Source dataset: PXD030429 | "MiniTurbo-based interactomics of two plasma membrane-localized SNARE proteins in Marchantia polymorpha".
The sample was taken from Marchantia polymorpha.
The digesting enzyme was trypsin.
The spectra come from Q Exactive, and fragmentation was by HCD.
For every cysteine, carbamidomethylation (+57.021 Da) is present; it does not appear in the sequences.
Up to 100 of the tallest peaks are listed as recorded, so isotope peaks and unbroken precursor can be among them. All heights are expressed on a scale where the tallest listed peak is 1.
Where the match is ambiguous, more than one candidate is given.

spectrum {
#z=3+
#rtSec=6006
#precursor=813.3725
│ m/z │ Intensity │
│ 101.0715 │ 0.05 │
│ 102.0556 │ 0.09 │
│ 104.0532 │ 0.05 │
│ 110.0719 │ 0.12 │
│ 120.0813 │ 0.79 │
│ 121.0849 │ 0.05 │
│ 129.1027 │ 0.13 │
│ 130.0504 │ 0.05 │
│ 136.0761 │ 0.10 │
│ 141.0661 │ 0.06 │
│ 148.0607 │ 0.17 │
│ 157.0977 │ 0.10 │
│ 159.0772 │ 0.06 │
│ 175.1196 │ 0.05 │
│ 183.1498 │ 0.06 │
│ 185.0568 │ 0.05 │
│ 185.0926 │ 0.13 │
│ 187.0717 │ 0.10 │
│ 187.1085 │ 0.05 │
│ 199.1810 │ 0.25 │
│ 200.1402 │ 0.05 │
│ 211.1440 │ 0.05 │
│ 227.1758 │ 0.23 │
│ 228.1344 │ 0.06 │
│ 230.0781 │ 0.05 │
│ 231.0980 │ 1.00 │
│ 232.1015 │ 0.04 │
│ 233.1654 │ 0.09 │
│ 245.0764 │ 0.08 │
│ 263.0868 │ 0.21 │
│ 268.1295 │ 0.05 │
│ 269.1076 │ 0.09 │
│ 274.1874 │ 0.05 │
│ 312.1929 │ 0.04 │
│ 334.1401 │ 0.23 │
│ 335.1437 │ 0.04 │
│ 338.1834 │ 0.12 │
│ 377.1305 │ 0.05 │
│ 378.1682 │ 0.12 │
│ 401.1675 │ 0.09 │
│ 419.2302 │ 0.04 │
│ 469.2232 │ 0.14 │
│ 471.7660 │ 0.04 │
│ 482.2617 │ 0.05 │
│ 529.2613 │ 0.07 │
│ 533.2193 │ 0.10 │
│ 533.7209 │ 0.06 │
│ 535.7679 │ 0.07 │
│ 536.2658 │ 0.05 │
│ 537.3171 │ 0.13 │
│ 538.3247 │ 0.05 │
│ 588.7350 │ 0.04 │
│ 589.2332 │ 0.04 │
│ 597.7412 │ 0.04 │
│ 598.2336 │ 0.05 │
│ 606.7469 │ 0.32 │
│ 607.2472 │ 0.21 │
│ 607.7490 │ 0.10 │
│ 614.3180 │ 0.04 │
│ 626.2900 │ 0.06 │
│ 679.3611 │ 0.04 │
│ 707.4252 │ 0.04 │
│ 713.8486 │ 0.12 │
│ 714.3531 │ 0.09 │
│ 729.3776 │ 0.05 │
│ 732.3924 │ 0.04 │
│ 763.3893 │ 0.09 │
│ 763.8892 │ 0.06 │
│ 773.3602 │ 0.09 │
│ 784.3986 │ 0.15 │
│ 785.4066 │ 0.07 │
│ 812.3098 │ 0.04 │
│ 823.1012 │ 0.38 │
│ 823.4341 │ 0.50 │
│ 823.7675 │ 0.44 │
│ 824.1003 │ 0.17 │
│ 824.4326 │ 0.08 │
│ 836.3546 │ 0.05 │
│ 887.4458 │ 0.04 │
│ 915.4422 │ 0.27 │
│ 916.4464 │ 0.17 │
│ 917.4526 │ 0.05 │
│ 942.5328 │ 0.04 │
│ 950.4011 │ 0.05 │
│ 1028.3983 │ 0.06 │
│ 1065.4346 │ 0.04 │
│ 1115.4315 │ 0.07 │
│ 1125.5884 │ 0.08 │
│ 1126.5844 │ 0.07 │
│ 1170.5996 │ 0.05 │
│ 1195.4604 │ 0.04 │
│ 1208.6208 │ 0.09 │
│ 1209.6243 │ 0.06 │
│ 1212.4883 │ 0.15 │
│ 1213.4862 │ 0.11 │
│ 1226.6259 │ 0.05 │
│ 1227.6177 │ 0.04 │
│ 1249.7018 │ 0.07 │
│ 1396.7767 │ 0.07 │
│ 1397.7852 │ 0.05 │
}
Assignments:
immonium F 120.0813
y10++ 606.7469
b8+ 915.4422
b3+ 334.1401
y2+ 263.0868
y10++ 13C 607.2472
b8+ 13C 916.4464
y1+ 148.0607
b7+ 784.3986
y10+ 1212.4883
SLHM internal 469.2232
SLH internal 338.1834
immonium H 110.0719
y10+ 13C 1213.4862
y10++ 13C2 607.7490
b2+ 187.0717
PSTD internal 401.1675
immonium E 102.0556
b11-H2O+ 1208.6208
y2-H2O+ 245.0764
y9+ 1115.4315
PSTDK internal 529.2613
b7+ 13C 785.4066
y8+ 1028.3983
a2+ 159.0772
b11-H2O+ 13C 1209.6243
y1-H2O+ 130.0504
immonium F 13C 121.0849
b11+ 1226.6259
b8+ 13C2 917.4526
y10-NH3++ 598.2336
immonium M 104.0532
y3+ 377.1305
PLT internal 312.1929
b3+ 13C 335.1437
y10-NH3+ 1195.4604
y10-H2O++ 597.7412
a8+ 887.4458
Proposed sequence: ADFISLHMPLTPSTDKCFNDE 99%
PTMs: only the fixed ones
Formula: C106H160N26O36S2
Precursor error: +1.1 ppm
Bond coverage: 10 of 20
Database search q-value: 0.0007
Species: Marchantia polymorpha
Precursor neutral mass: 2437.096 Da
Termini: one end was not made by the enzyme